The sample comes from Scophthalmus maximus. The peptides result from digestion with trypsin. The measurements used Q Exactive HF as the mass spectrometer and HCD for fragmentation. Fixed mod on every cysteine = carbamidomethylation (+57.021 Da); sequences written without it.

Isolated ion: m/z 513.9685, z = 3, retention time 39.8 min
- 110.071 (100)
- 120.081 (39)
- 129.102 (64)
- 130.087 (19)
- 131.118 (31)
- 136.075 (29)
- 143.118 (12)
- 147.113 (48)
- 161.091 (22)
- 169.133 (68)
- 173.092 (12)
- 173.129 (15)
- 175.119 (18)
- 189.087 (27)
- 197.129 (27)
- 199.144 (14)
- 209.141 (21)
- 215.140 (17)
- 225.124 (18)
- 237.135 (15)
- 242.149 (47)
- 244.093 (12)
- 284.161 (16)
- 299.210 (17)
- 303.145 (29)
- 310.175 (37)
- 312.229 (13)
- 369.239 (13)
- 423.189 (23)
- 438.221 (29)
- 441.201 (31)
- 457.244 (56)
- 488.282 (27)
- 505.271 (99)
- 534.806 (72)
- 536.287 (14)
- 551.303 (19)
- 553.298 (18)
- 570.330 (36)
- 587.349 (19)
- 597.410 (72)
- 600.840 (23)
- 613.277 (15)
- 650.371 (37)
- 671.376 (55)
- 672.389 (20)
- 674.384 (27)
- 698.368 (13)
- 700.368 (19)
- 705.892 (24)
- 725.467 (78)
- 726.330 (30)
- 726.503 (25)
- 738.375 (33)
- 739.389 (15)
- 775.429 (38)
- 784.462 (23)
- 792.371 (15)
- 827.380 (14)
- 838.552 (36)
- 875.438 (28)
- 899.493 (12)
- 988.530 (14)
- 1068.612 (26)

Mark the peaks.
120.081  imm(F)
169.133  a2+
175.119  y1+
197.129  b2+
488.282  y4+
534.806  y10++
570.330  y5-NH3+
587.349  y5+
672.389  y12++
674.384  y6+
775.429  y7+
1068.612  y10+

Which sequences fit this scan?
PVFKPPVTSVELAR
Conf.: 99%

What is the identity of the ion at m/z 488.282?
The peak at m/z 488.282 comes from y4+, that is, the last 4 residues (ELAR), charge 1+.

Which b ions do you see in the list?
b2.

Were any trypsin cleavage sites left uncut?
None.

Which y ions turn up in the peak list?
y1, y4, y5, y6, y7, y10 and y12.